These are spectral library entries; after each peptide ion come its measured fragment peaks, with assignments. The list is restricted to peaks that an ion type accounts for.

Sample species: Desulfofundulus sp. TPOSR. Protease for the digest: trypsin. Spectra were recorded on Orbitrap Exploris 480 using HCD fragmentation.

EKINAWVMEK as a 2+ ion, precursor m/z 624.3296
102.056	96	a1
104.054	83	M immonium
129.103	999	y1-H2O
130.087	104	y1-NH3
147.113	244	y1
159.093	63	W immonium
240.135	780	b2-H2O
258.147	197	b2
261.092	98	internal ME
276.158	173	y2
299.175	45	internal INA
353.220	119	b3-H2O
357.193	50	internal AWV
371.230	211	b3
372.170	100	internal NAW
407.198	400	y3
468.240	54	b4-NH3
471.238	95	internal NAWV
506.268	209	y4
556.315	42	b5
559.807	202	y9²⁺
615.324	343	precursor-H2O²⁺
692.350	263	y5
724.385	43	b6-H2O
763.385	277	y6
823.444	63	b7-H2O
860.404	52	y7-NH3
877.427	687	y7
972.509	40	b8
990.513	690	y8
Certainty: 99%